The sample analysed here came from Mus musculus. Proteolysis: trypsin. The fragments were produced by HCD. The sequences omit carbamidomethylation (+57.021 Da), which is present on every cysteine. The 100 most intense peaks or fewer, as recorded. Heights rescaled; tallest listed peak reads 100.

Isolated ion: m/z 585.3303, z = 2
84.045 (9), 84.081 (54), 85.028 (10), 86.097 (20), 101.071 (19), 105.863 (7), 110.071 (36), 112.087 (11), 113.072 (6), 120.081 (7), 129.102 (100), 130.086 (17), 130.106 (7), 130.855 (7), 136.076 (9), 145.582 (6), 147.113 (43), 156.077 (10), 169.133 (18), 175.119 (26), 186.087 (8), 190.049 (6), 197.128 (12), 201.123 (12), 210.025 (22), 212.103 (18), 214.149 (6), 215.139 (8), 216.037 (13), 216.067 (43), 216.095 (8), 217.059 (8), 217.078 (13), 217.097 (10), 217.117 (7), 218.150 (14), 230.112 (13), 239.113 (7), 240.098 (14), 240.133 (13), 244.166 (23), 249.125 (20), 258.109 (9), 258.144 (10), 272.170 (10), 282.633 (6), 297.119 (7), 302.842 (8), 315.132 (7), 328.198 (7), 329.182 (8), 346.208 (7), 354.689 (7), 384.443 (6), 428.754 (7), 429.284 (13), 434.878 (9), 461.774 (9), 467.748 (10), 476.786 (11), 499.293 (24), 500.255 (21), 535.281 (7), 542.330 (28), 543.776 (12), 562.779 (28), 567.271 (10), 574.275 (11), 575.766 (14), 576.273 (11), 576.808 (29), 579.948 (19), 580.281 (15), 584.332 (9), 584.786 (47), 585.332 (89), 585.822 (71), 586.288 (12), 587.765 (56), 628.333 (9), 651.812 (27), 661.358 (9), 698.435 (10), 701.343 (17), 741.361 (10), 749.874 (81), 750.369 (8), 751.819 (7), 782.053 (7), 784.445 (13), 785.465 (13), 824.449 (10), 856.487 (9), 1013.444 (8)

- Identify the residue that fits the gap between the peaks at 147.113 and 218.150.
  Peak-to-peak difference 71.037; matches alanine (A), residue mass 71.037.

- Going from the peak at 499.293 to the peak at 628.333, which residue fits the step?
  They sit 129.040 apart, and that matches glutamate (E) (residue mass 129.043).

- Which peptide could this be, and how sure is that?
    KEQLEPVQAK, probability 0.99

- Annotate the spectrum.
  147.113 (y1), 218.150 (y2), 346.208 (y3), 542.330 (y5), 784.445 (y7), 258.144 (b2), 499.293 (b4), 628.333 (b5), 824.449 (b7), 129.102 (y1-H2O), 130.086 (y1-NH3), 201.123 (y2-NH3), 328.198 (y3-H2O), 329.182 (y3-NH3), 240.133 (b2-H2O), 354.689 (b6-NH3^2), 467.748 (b8-H2O^2), 576.808 (p-NH3^2), 585.332 (p^2), 84.045 (immonium E-H2O), 84.081 (immonium K-NH3), 86.097 (immonium L/I), 101.071 (immonium Q), 130.106 (y1-H2O+i)